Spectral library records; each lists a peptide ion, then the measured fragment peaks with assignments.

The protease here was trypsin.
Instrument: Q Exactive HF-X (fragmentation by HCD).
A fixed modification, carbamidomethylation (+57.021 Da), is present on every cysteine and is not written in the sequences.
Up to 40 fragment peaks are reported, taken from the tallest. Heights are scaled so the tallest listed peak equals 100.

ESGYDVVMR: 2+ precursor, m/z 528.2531
BEGIN PEAKS
(104.055,6.1) Imm-M
(119.051,4.3)
(120.083,13.0)
(129.104,8.5)
(136.078,100.0) Imm-Y
(147.115,6.2)
(169.100,4.7)
(171.079,4.5)
(173.131,18.1)
(175.122,16.1) y1
(181.064,5.5)
(189.090,4.3) a2
(193.100,8.2)
(199.074,5.5) b2-H2O
(201.126,5.2)
(218.153,8.2)
(233.096,14.5)
(251.106,19.0)
(268.170,5.8)
(279.102,21.1)
(306.163,7.3) y2
(339.208,5.0)
(341.114,9.6)
(391.159,4.9)
(405.234,14.1) y3
(412.189,11.2)
(417.252,10.7)
(440.183,6.1)
(485.315,30.9)
(504.301,14.8) y4
(518.800,8.6)
(532.281,16.0)
(534.191,4.3) b5-H2O
(598.402,11.7)
(619.332,21.6) y5
(647.309,20.6)
(652.829,4.5)
(778.351,38.8)
(839.420,9.1) y7
(893.380,30.3)
END PEAKS
Confidence: 0.99

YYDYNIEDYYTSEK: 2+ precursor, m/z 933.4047
BEGIN PEAKS
(120.083,5.4)
(129.104,6.4) y1-H2O
(136.078,100.0) Imm-Y
(147.115,8.6) y1
(161.077,5.7)
(202.085,8.8)
(233.095,6.2)
(251.106,7.9) internal YD-CO
(278.117,7.2) internal YN
(279.100,10.2) internal YD
(299.143,72.1) a2
(309.185,10.0)
(317.113,6.1)
(327.138,20.8) b2
(363.192,13.0) y3
(393.146,7.3) internal DYN
(426.189,6.3)
(442.167,45.0) b3
(444.197,11.0) y7-H2O++
(464.242,17.0) y4
(543.272,8.2)
(627.310,13.9) y5
(674.253,7.2)
(702.251,7.0) b5-NH3
(719.277,5.8) b5
(790.372,16.4) y6
(839.425,6.6)
(905.400,15.5) y7
(975.507,18.3)
(1016.433,5.9) y8-H2O
(1032.480,6.6)
(1034.446,43.4) y8
(1103.569,6.5)
(1147.530,16.1) y9
(1245.602,6.5)
(1261.576,24.3) y10
(1316.623,6.9)
(1323.658,16.8)
(1424.641,11.0) y11
(1539.672,18.8) y12
END PEAKS
Confidence: 0.99